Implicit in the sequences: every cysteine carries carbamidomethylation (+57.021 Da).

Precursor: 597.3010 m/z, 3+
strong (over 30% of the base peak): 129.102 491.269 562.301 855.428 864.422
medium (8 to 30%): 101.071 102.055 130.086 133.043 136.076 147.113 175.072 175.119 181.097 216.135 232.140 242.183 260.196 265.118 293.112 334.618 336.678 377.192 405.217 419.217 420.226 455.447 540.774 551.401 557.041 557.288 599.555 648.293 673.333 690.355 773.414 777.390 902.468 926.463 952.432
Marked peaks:
147.11 → y1 +K
260.20 → y2 +L
420.23 → y3 +C
491.27 → y4 +A
562.30 → y5 +A
690.36 → y6 +Q
777.39 → y7 +S
864.42 → y8 +S
216.14 → b2 +KS
855.43 → b11
926.46 → b12 +A
129.10 → y1-H2O
130.09 → y1-NH3
242.18 → y2-H2O
673.33 → y6-NH3
419.22 → b11-H2O++
175.07 → int SS
101.07 → Q immonium
133.04 → C(cam) immonium
Peptide call: KSPLGGGGGSGASSQAACLK - 99%
PTMs: only the fixed ones
Chemical formula: C72H124N24O27S
Theoretical neutral mass: 1788.8788 Da
Bond coverage: 10 of 19
Order taken from the database: K1-S2, P3-G11

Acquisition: organism=Homo sapiens. Conditions of this sample: strain: HEK293; material: cultured cells; genotype: expressing wild-type SELENON (FLAG-tagged); treatment: sodium selenite; dose: 1 µM; extract: whole-cell lysate, gel-separated. Proteolysis was carried out with trypsin. Peptides were fragmented with HCD and the spectra were recorded on Q Exactive.